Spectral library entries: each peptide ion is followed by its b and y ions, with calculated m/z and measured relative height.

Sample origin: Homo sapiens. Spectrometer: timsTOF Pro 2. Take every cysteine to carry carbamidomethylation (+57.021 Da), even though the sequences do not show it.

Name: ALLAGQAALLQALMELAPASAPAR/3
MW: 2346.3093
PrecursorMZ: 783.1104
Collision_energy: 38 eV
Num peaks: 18
335.188 41 y7 2+
343.209 6 y3
414.246 23 y4
501.278 15 y5
554.330 14 b6
572.315 6 y6
625.367 14 b7
669.368 100 y7
696.404 37 b8
740.405 49 y8
809.488 8 b9
853.489 38 y9
922.572 23 b10
982.532 7 y10
1050.631 12 b11
1113.572 18 y11
1121.668 27 b12
1234.752 21 b13

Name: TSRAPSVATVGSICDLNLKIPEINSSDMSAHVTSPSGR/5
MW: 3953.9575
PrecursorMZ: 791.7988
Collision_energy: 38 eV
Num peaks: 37
350.193 69 b7 2+
385.711 70 b8 2+
416.225 10 y4
420.720 45 y8 2+
436.235 59 b9 2+
499.754 51 y10 2+
503.257 45 y5
513.278 100 b5
514.280 65 b11 2+
565.275 46 y11 2+
600.310 46 b6
604.305 58 y6
622.788 42 y12 2+
666.304 77 y13 2+
699.378 75 b7
703.373 48 y7
709.820 80 y14 2+
766.842 34 y15 2+
770.416 34 b8
840.432 13 y8
871.463 53 b9
911.469 42 y9
936.431 36 y18 2+
970.532 48 b10
986.020 15 b19 2+
992.973 35 y19 2+
998.501 13 y10
1027.553 11 b11
1057.021 25 y20 2+
1113.563 10 y21 2+
1114.585 30 b12
1170.584 35 y22 2+
1244.569 40 y12
1284.640 30 y24 2+
1331.601 27 y13
1387.700 26 b14
1532.676 39 y15

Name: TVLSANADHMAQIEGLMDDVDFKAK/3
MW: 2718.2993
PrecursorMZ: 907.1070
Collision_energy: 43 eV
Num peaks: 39
201.123 13 b2
314.207 57 b3
346.245 80 y3
401.239 83 b4
455.225 11 b9 2+
469.235 51 y8 2+
493.313 100 y4
520.745 69 b10 2+
534.755 58 y9 2+
586.320 51 b6
608.340 52 y5
619.808 68 y11 2+
620.293 42 b12 2+
676.835 12 b13 2+
684.329 50 y12 2+
707.409 27 y6
822.436 52 y7
909.442 40 b9
937.463 66 y8
974.469 33 y17 2+
1031.982 44 y18 2+
1040.483 25 b10
1056.490 10 b20 2+
1068.503 12 y9
1111.520 12 b11
1124.522 22 y20 2+
1160.041 54 y21 2+
1181.587 29 y10
1187.538 35 b22 2+
1203.557 67 y22 2+
1238.609 10 y11
1239.579 11 b12
1251.586 72 b23 2+
1260.099 32 y23 2+
1352.663 36 b13
1367.651 34 y12
1480.735 26 y13
1481.705 11 b14
1538.727 10 b15

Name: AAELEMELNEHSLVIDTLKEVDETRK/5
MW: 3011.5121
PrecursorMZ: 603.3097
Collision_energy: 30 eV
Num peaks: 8
404.262 95 y3
533.304 18 y4
648.331 38 y5
747.400 62 y6
876.442 94 y7
1006.537 100 y17 2+
1117.621 15 y9
1130.503 18 b10

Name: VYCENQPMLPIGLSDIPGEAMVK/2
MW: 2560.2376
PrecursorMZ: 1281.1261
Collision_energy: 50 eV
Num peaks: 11
423.170 100 b3
552.212 37 b4
731.376 49 y7
794.314 27 b6
844.460 93 y8
1022.407 14 b8
1046.519 34 y10
1135.491 15 b9
1216.624 15 y12
1345.628 67 b11
1426.761 71 y14

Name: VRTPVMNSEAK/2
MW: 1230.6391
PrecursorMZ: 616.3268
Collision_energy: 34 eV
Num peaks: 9
357.224 43 b3
434.225 58 y4
548.267 19 y5
553.346 100 b5
684.386 70 b6
798.429 100 b7
885.461 70 b8
1014.504 85 b9
1085.541 21 b10

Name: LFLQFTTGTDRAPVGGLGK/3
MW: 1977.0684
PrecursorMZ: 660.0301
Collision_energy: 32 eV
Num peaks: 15
261.160 66 b2
427.764 14 y9 2+
564.312 17 y12 2+
614.836 63 y13 2+
627.382 82 y7
665.360 64 y14 2+
698.420 13 y8
738.894 28 y15 2+
802.923 100 y16 2+
802.925 75 b15 2+
851.466 25 b7
854.521 13 y9
859.465 65 y17 2+
1127.617 29 y12
1329.712 41 y14